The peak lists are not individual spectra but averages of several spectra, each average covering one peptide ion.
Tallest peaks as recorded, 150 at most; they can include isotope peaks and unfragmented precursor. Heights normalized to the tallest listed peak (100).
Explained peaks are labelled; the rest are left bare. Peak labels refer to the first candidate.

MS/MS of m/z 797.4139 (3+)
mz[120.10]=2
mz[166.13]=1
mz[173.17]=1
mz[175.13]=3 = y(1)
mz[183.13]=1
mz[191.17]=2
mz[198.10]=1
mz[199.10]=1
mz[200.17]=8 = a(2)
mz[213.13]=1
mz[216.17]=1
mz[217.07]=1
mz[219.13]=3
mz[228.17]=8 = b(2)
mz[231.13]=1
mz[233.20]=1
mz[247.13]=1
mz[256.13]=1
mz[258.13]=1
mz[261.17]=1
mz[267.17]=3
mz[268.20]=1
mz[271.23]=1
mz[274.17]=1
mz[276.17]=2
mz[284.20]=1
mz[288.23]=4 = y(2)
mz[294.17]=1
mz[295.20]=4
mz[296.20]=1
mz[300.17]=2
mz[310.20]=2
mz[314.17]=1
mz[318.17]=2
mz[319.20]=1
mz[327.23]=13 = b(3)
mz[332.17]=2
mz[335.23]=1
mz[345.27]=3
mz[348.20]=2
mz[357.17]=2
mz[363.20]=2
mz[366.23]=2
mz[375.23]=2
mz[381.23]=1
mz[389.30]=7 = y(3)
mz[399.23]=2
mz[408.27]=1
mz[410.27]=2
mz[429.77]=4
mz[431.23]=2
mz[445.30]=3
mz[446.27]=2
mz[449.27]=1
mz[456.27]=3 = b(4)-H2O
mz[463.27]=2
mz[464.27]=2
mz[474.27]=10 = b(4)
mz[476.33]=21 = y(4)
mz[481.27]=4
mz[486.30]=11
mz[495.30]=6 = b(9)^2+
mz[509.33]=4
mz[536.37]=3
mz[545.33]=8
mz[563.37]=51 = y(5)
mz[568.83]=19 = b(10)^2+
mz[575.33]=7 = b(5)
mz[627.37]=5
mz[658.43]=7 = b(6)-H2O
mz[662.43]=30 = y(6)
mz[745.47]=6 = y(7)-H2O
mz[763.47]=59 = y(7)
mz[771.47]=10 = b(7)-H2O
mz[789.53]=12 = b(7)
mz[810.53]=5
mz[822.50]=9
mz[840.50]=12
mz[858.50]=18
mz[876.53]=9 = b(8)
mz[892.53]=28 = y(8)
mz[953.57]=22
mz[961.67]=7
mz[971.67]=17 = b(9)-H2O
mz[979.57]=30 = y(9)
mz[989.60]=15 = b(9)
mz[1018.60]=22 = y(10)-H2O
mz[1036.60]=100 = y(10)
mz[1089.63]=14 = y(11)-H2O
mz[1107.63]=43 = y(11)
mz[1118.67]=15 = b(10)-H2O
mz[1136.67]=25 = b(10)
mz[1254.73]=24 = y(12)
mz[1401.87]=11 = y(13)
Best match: NLVM[Oxidation]TTLSLFFAGSETVSSTLR
Confidence: confident
Molecular formula: C105H172N26O35S | Theoretical neutral mass: 2389.2199 Da | Backbone bonds with an ion: 19 of 21 | Protein: Cytochrome P450 2A1 (Cyp2a1, P11711) | Residues: 288-309 | Taxon: Rattus norvegicus

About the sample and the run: This sample is of Rattus norvegicus origin. Fragmentation = CID. Fragment masses are of low resolution, good to about 0.5 m/z.